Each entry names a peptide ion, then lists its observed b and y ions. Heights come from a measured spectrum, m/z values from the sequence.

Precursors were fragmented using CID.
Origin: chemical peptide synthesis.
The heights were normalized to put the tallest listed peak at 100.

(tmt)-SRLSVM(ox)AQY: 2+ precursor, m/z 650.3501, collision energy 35
460.27	15	b6²⁺
495.78	15	b7²⁺
528.21	38	y4
559.81	100	b8²⁺

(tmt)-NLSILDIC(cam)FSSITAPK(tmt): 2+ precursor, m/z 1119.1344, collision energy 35
344.21	6	b1
376.28	20	y1
457.30	9	b2
473.33	79	y2
540.32	2	y8²⁺
544.37	33	y3
620.33	2	y9²⁺
645.41	26	y4
657.41	22	b4
734.39	3	y11²⁺
758.50	13	y5
770.50	22	b5
790.93	6	y12²⁺
845.53	17	y6
847.47	6	y13²⁺
885.52	100	b6
890.99	9	y14²⁺
932.56	28	y7
947.53	7	y15²⁺
998.61	40	b7
1079.63	28	y8
1158.64	15	b8
1239.66	29	y9
1305.71	13	b9
1352.74	45	y10
1392.74	13	b10
1467.77	18	y11
1479.77	10	b11
1580.86	17	y12
1592.86	10	b12
1693.94	19	y13
1764.94	11	b14
1780.97	13	y14
1861.99	6	b15
1894.06	6	y15

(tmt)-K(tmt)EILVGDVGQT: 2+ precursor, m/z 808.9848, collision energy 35
521.36	13	b5²⁺
549.87	3	b6²⁺
576.26	1	y6
587.43	4	b1
607.38	100	b7²⁺
656.92	36	b8²⁺
675.33	2	y7
685.43	17	b9²⁺
716.47	5	b2
749.46	65	b10²⁺
788.41	2	y8
829.55	5	b3
942.64	8	b4
1041.71	14	b5
1098.73	2	b6
1213.76	5	b7
1312.82	3	b8
1369.85	3	b9

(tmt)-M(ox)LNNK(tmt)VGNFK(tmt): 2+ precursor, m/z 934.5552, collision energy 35
376.28	37	y1
377.21	15	b1
397.24	1	y5²⁺
490.29	6	b2
523.34	35	y2
575.87	8	y6²⁺
604.33	9	b3
616.37	2	b7²⁺
632.89	9	y7²⁺
637.39	12	y3
673.39	4	b8²⁺
689.91	18	y8²⁺
694.41	100	y4
718.38	16	b4
746.46	59	y9²⁺
746.92	9	b9²⁺
793.48	41	y5
1075.63	25	b5
1150.73	22	y6
1174.70	42	b6
1231.72	8	b7
1264.78	22	y7
1345.77	17	b8
1378.82	16	y8
1491.90	29	y9
1492.83	36	b9